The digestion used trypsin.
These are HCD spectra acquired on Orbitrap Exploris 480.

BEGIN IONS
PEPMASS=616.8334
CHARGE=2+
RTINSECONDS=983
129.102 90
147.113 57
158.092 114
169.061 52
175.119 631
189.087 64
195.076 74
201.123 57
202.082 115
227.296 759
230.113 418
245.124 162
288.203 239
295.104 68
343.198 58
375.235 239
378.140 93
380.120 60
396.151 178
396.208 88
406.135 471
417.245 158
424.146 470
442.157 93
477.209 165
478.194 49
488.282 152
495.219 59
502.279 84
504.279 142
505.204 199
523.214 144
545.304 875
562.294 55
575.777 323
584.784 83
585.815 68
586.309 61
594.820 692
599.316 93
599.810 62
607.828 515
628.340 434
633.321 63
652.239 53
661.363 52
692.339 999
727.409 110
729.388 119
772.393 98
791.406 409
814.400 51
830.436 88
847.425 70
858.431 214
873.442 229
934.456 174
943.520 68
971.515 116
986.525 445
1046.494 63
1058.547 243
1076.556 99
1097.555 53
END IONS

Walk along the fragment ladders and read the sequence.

Since the precursor at m/z 616.8334 has charge 2+, its neutral mass is 1231.652 Da.

y ladder as read from the C-terminus, with water plus a proton (19.018) as the base:
y1 175.119: +156.101 = R
y3 375.235: +200.116 = a gap that could be L/I + S, or T + V
y4 504.279: +129.044 = E
y5 633.321: +129.042 = E
Difference between MH+ and the last y ion: 599.34 = an open gap

b series, read from the N-terminus, beginning at a proton (1.007):
b2 230.113: +229.106 = a gap that could be Q + T
b3 343.198: +113.085 = L/I
b 729.388: +386.190 = an open gap
b 858.431: +129.043 = E
b 971.515: +113.084 = L/I
b 1058.547: +87.032 = S
From: last b ion; to: whole peptide (MH+ - H2O); difference: 156.10 = R

From b 343.198, y 633.321 and the neutral mass: 257.15 = a gap that could be E + K, or R + T

Combined: [gap 229.106]L[gap 257.15]EELSR. These steps give only the mass of each gap. Leu and Ile weigh the same, so both are written L.

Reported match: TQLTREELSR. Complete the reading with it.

TQ accounts for the 229.106 gap (calc. 229.106).
TR accounts for the 257.15 gap (calc. 257.149).
Calculated mass 1231.652 Da; observed 1231.652 Da.

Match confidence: very high
Annotation: 175.12 [y1], 375.24 [y3], 504.28 [y4], 633.32 [y5], 502.28 [y8++], 230.11 [b2], 343.20 [b3], 729.39 [b6], 858.43 [b7], 971.52 [b8], 1058.55 [b9], 158.09 [y1-NH3], 245.12 [y2-NH3], 772.39 [y6-NH3], 873.44 [y7-NH3], 986.53 [y8-NH3], 830.44 [a7], 943.52 [a8], 607.83 [p-H2O++]